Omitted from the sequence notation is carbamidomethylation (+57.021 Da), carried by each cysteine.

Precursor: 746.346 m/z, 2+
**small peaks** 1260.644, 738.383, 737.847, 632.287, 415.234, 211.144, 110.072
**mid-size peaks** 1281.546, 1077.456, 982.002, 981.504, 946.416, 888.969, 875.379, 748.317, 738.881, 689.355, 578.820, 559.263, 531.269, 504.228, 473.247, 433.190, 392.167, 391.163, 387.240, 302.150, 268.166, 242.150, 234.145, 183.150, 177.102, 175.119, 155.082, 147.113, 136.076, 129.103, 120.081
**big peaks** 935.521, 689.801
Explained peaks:
175.119 → y1 +R
473.247 → y4 +PNS
875.379 → y8
946.416 → y9 +A
1077.456 → y10 +M
1281.546 → y12 +GF
689.801 → y13(2+) +P
211.144 → b2 +IP
268.166 → b3 +G
415.234 → b4 +F
183.150 → a2
387.240 → a4
155.082 → internal PG
302.150 → internal PGF
433.190 → internal PGFM
504.228 → internal PGFMA
632.287 → internal PGFMAQ
120.081 → Imm-F
Candidate peptides:
  IPGFMAQGGCPNSR - very strong, 99%
Modifications: only the fixed ones
Formula: C62H98N20O19S2
Monoisotopic mass: 1490.6759 Da
Matched intensity: 52%
Peptide ends: one end was not made by the enzyme
Residues the ladder does not order: Q7-C10, P11-S13

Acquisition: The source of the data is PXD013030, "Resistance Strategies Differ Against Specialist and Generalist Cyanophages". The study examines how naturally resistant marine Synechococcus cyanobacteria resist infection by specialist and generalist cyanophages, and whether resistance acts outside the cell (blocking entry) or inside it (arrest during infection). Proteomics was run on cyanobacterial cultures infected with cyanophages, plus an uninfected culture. Conditions of this sample: organism: Synechococcus; treatment: cyanophage infection. Digestion of the proteins employed trypsin. Fragmentation: HCD; instrument: Q Exactive.